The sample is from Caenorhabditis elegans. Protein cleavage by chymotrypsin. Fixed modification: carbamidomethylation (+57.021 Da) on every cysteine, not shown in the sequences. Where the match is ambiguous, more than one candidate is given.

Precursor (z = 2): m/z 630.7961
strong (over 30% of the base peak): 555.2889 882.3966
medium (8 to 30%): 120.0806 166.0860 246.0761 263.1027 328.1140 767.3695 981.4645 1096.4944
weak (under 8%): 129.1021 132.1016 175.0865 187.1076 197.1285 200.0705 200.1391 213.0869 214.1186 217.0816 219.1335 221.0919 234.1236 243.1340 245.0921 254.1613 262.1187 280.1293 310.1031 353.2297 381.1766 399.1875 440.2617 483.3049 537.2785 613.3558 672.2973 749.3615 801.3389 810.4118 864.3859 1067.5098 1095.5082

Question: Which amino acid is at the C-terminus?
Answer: F, phenylalanine.

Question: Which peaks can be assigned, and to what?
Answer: 166.0860 is y1 | 280.1293 is y2 | 254.1613 is b2 | 353.2297 is b3 | 440.2617 is b4 | 555.2889 is b5 | 767.3695 is b7 | 882.3966 is b8 | 981.4645 is b9 | 1095.5082 is b10 | 262.1187 is y2-H2O | 263.1027 is y2-NH3 | 537.2785 is b5-H2O | 749.3615 is b7-H2O | 864.3859 is b8-H2O | 1067.5098 is a10 | 187.1076 is int(VS) | 197.1285 is int(PV) | 213.0869 is int(DP) | 214.1186 is int(VN) | 328.1140 is int(DPD) | 399.1875 is int(PVSD) | 120.0806 is F immonium

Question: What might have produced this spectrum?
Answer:
1. RPVSDPDDVNF - 99%

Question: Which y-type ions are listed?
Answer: y1 and y2.

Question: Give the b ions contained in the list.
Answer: b2, b3, b4, b5, b7, b8, b9 and b10.